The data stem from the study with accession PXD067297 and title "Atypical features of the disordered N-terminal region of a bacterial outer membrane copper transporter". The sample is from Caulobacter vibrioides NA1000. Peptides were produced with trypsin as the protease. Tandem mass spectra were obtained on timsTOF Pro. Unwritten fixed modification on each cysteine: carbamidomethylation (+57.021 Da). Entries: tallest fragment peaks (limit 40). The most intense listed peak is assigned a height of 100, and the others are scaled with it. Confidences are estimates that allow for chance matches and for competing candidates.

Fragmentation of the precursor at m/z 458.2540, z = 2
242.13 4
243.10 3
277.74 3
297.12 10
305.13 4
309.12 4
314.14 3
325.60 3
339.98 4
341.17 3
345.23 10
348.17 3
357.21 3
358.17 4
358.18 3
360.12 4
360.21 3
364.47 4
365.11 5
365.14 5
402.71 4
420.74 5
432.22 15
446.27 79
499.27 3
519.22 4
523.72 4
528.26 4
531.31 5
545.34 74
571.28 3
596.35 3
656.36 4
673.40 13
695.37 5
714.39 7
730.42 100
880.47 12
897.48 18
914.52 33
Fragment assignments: 345.23 is y3, 446.27 is y4, 545.34 is y5, 673.40 is y6, 730.42 is y7, 571.28 is b6, 420.74 is y8-H2O++, 314.14 is int(QGQ)
Peptide matches:
- GQGQVTAVR (confident, 99%)
Modifications: none | Precursor mass error: +0.1 ppm | Backbone bonds with an ion: 5 of 8 | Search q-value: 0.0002 | Measured neutral mass: 914.493 Da | Order taken from the database: G1-Q2, A7-R9